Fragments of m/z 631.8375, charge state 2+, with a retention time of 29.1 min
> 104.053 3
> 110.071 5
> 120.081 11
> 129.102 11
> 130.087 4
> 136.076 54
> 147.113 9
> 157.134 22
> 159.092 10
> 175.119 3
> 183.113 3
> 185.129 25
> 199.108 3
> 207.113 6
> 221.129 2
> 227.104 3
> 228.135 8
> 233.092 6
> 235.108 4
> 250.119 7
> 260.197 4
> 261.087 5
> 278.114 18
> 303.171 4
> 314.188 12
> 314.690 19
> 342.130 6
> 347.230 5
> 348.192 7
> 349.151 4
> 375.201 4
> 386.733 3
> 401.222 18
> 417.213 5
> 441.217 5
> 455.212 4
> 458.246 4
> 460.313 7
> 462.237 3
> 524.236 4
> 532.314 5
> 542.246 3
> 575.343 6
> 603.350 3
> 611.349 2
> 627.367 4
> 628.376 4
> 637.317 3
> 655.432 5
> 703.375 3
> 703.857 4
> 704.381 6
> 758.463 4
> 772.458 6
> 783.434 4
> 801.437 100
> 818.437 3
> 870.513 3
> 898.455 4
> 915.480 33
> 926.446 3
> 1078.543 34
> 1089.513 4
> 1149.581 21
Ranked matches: {"IAYNPEDLSLK": "very strong"}
Modified residues: none; Calculated mass: 1261.6554 Da; Bonds covered: 10 of 10; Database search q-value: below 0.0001; From protein: ATPase, P-type (Transporting), HAD superfamily, subfamily IC (Celly_2047, F0RDV8); Protein positions: 126-136; Organism: Cellulophaga lytica
Ions assigned:
> 104.053 3 unknown
> 110.071 5 unknown
> 120.081 11 unknown
> 129.102 11 y1-H2O
> 130.087 4 y1-NH3
> 136.076 54 immonium Y
> 147.113 9 y1
> 157.134 22 a2
> 159.092 10 unknown
> 175.119 3 unknown
> 183.113 3 unknown
> 185.129 25 b2
> 199.108 3 internal PE-CO
> 207.113 6 internal AY-CO
> 221.129 2 unknown
> 227.104 3 internal PE
> 228.135 8 unknown
> 233.092 6 unknown
> 235.108 4 internal AY
> 250.119 7 internal YN-CO
> 260.197 4 y2
> 261.087 5 unknown
> 278.114 18 internal YN
> 303.171 4 unknown
> 314.188 12 unknown
> 314.690 19 unknown
> 342.130 6 internal PED
> 347.230 5 y3
> 348.192 7 b3
> 349.151 4 internal AYN
> 375.201 4 unknown
> 386.733 3 unknown
> 401.222 18 y7²⁺
> 417.213 5 unknown
> 441.217 5 unknown
> 455.212 4 internal PEDL
> 458.246 4 y8²⁺
> 460.313 7 y4
> 462.237 3 b4
> 524.236 4 unknown
> 532.314 5 unknown
> 542.246 3 internal PEDLS
> 575.343 6 y5
> 603.350 3 unknown
> 611.349 2 unknown
> 627.367 4 unknown
> 628.376 4 unknown
> 637.317 3 unknown
> 655.432 5 unknown
> 703.375 3 unknown
> 703.857 4 unknown
> 704.381 6 y6
> 758.463 4 unknown
> 772.458 6 unknown
> 783.434 4 unknown
> 801.437 100 y7
> 818.437 3 unknown
> 870.513 3 unknown
> 898.455 4 y8-NH3
> 915.480 33 y8
> 926.446 3 unknown
> 1078.543 34 y9
> 1089.513 4 unknown
> 1149.581 21 y10

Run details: Species listed for the study: Cellulophaga lytica and Pseudosulfitobacter pseudonitzschiae. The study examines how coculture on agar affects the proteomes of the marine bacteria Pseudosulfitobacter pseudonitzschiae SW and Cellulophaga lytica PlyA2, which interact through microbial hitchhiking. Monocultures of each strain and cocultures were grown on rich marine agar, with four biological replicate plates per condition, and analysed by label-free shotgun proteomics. Experimental condition: material: cells from agar colonies; medium: RMAR agar (1.2% agar). enzyme=trypsin. Setup: Orbitrap Exploris 480, HCD.